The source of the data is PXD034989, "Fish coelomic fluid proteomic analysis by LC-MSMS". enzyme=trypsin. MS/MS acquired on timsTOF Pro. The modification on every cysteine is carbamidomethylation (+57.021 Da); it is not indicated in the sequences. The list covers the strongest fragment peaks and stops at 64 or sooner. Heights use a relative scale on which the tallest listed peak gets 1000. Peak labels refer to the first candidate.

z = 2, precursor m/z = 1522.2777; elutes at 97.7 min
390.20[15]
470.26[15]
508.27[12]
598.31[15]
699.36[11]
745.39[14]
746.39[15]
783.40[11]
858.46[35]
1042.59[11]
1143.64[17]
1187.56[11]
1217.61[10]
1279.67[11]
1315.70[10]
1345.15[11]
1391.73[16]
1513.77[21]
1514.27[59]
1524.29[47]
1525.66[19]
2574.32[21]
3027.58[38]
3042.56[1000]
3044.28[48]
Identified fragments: 390.20 [y3 +QDK], 745.39 [y6 +QQV], 858.46 [y7 +L], 1042.59 [y9 +AL], 1143.64 [y10 +T], 2574.32 [y23], 470.26 [b4], 598.31 [b5 +Q], 699.36 [b6 +T], 1187.56 [b10], 783.40 [b7-17], 1513.77 [p-17(2+)], 1514.27 [p-17(2+) 13C]
ID: DLQIQTTQQMQTTAAQITALLQQVQDK
Estimated probability: 0.90
Close rivals: none
Modified residues: none
Calculated monoisotopic mass: 3042.5656 Da
Precursor error: -8.1 ppm
Matched intensity: 17%
Bonds covered: 9 of 26
Observed mass: 3042.541 Da